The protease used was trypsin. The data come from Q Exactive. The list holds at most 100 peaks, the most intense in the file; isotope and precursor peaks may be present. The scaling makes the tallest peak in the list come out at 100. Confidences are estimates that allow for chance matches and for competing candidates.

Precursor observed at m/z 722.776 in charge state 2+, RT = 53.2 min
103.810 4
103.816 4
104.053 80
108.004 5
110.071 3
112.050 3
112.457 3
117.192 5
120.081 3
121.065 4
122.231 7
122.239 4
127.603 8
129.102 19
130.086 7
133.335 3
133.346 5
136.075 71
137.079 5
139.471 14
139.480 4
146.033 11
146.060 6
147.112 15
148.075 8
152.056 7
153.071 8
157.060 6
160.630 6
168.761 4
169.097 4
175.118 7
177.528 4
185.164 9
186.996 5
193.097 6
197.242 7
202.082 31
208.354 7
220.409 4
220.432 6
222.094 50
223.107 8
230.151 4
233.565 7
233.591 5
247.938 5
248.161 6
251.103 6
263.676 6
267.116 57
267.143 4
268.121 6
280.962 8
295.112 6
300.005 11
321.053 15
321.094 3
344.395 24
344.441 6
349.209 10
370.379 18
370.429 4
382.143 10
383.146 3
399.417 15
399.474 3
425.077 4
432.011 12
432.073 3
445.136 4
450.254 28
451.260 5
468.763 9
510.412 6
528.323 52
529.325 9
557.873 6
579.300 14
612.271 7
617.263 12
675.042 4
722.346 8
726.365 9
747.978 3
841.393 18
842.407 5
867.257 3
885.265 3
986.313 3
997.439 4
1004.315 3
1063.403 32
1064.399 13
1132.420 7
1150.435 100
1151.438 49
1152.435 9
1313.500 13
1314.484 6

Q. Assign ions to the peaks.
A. {"147.11": "y1 +K", "248.16": "y2 +T", "349.21": "y3 +T", "450.25": "y4 +T", "579.30": "y5 +E", "726.37": "y6 +F", "841.39": "y7 +D", "1063.40": "y8 +C[+119.0041]", "1150.44": "y9 +S", "1313.50": "y10 +Y", "295.11": "b2 +MY", "382.14": "b3 +S", "129.10": "y1-H2O", "130.09": "y1-NH3", "230.15": "y2-H2O", "1132.42": "y9-H2O", "267.12": "a2", "223.11": "int. YS-CO", "251.10": "int. YS", "425.08": "int. SC[+119.0041]D", "104.05": "immonium M", "120.08": "immonium F", "136.08": "immonium Y", "137.08": "immonium Y M+1", "268.12": "a2 M+1", "383.15": "b3 M+1", "451.26": "y4 M+1", "1064.40": "y8 M+1", "1151.44": "y9 M+1", "1152.44": "y9 M+2"}

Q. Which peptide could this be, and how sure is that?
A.
- MYSC[+119.0041]DFETTTK: 0.90

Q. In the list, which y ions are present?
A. y1, y2, y3, y4, y5, y6, y7, y8, y9 and y10.

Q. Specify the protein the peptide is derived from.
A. DNA polymerase (2, P03680, Bacillus phage), residues 8 to 18.

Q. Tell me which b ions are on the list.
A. b2 and b3.

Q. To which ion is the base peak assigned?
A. m/z 1150.435 corresponds to y9, i.e. the last 9 residues (SCDFETTTK), charge 1+.